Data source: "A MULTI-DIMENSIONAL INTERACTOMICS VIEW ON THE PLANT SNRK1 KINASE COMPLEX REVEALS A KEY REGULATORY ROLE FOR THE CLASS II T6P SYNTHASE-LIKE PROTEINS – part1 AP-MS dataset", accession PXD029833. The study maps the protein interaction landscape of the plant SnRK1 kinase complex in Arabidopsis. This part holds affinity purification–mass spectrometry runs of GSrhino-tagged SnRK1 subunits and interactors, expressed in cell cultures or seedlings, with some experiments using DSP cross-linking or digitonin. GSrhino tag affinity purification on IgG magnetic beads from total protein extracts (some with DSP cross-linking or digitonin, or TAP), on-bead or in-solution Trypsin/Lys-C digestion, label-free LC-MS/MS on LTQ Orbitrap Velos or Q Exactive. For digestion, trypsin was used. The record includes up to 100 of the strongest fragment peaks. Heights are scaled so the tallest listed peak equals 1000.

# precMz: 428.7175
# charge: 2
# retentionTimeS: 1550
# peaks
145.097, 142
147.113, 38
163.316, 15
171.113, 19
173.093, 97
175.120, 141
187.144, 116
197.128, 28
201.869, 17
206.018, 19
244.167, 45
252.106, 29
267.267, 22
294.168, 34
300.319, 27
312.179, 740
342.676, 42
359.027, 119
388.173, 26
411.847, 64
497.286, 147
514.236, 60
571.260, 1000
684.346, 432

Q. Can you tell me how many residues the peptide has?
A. The peptide is 8 residues long.

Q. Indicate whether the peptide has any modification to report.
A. Modifications to report: none.

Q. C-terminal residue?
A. It is arginine (R).

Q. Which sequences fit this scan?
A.
#1 ATIGSDHR - 99%

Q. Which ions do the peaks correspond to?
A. {"a2": 145.097, "int. IG": 171.113, "b2": 173.093, "y1": 175.120, "y2-H2O": 294.168, "y2": 312.179, "y6^2+": 342.676, "y4": 514.236, "y5": 571.260, "y6": 684.346}